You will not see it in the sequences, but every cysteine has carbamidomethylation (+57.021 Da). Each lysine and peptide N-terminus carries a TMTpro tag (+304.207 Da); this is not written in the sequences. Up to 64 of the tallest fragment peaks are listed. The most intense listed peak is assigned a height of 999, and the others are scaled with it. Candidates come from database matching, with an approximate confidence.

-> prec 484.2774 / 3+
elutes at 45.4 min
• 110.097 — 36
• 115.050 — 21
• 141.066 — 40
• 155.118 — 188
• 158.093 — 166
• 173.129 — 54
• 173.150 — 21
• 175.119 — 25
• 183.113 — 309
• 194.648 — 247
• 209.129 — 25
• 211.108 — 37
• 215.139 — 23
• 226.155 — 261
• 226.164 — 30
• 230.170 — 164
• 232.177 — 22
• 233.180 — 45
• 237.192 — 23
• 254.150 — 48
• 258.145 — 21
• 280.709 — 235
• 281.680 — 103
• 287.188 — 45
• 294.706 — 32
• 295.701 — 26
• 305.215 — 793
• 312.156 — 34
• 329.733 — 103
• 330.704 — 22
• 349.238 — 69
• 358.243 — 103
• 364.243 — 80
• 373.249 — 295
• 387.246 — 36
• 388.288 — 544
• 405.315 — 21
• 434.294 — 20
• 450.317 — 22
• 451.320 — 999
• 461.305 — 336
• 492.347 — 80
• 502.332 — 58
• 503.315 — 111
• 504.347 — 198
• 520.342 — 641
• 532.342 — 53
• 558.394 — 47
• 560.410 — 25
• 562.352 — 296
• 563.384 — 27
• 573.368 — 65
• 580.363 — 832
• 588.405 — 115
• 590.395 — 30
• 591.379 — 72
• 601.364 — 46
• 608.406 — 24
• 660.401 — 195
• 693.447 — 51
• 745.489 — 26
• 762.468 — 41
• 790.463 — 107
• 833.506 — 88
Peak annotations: 451.320 -> y1 +K, 226.164 -> y1²⁺, 562.352 -> b3 +SLG, 833.506 -> b6 +SAI, 434.294 -> y1-NH3, 520.342 -> y2-H3PO4, 258.145 -> internal LGS, 305.215 -> whole tag
Match: SLGSAIS(ph)K - 85%
Formula: C48[13C]14H110N11[15N]4O21P
Calculated monoisotopic mass: 1449.8089 Da
Source protein: Coiled-coil domain-containing protein 158 (CCDC158, Q5M9N0)
Protein's organism: Homo sapiens
Measured neutral mass: 1449.810 Da

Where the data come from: Sample species: Homo sapiens. Conditions of this sample: material: cortical organoids. Proteins were digested with trypsin. Acquired on Orbitrap Fusion Lumos with HCD.